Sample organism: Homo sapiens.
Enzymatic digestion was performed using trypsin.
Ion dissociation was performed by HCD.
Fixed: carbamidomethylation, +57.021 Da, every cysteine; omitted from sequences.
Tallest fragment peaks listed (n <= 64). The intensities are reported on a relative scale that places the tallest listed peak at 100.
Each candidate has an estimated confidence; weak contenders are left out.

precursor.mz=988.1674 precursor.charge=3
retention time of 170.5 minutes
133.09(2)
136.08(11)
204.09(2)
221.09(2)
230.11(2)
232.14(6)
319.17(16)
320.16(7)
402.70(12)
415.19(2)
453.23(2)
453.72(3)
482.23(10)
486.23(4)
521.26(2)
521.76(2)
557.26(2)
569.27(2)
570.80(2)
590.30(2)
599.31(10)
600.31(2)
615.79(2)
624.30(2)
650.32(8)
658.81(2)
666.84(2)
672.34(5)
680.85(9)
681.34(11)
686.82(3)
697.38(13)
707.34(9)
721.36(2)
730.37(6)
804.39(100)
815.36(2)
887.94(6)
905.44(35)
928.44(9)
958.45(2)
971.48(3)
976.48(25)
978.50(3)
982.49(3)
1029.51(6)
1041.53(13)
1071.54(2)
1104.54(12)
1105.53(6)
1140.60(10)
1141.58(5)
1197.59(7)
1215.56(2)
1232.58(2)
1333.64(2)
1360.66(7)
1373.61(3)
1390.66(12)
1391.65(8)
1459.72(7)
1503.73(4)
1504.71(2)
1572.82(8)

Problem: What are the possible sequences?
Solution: GERVDGNSLIVGYVIGTQQATPGPAYSGR
Confidence: confident

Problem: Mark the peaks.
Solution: y8 (804.39) | y9 (905.44) | y10 (976.48) | y3 (319.17) | b10 (1041.53) | y14 (1390.66) | y8(2+) (402.70) | y11 (1104.54) | b13(2+)+i (681.34) | immonium Y (136.08) | y4 (482.23) | b11 (1140.60) | b12(2+) (599.31) | b9 (928.44) | y7 (707.34) | b13(2+) (680.85) | b15 (1572.82) | y6 (650.32) | b12 (1197.59) | VGY internal (320.16) | b13 (1360.66) | b14 (1459.72) | b14(2+) (730.37) | y2 (232.14) | b20(2+) (1029.51) | b13-NH3(2+) (672.34) | y15 (1503.73) | y14-NH3 (1373.61) | precursor-NH3(3+) (982.49) | y9(2+)+i (453.72) | y14-H2O(2+) (686.82) | b14-H2O(2+) (721.36) | b11(2+) (570.80) | y13 (1333.64) | b10(2+)+i (521.76) | y9(2+) (453.23) | y10-H2O (958.45) | b10(2+) (521.26) | GY internal (221.09) | y12 (1232.58) | b21-NH3(2+) (1071.54) | y13-NH3(2+) (658.81) | GTQQ internal (415.19) | b5 (557.26) | y12-NH3 (1215.56) | b12-H2O(2+) (590.30) | TQ internal (230.11) | b8 (815.36)

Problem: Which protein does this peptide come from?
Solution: Cell adhesion molecule CEACAM6 (CEACAM6, P40199), residues 70 to 98.

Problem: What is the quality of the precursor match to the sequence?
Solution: Expected m/z 988.1721; deviation -4.7 ppm.

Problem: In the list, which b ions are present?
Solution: b5, b8, b9, b10, b11, b12, b13, b14, b15 and b20.

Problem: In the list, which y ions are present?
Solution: y2, y3, y4, y6, y7, y8, y9, y10, y11, y12, y13, y14 and y15.